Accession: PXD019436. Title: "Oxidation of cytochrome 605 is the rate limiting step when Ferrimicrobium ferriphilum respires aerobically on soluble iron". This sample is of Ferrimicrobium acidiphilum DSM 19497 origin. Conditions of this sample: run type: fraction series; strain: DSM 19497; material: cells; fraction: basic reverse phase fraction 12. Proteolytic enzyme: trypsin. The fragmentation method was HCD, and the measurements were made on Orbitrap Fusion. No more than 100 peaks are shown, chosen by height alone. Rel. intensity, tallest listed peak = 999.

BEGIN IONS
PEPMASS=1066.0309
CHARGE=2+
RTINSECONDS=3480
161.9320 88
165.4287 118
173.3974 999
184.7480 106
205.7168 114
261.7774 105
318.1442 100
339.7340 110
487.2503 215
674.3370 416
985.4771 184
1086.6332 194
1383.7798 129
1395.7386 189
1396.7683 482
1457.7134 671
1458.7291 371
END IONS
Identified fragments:
674.3370: y5
985.4771: y8 +PVD
1457.7134: b14
1458.7291: b14 13C
Ranked matches: {"VAMVTTAPFDLPVDPEC[Carbamidomethyl]LR": "weak"}
Precursor neutral mass: 2130.047 Da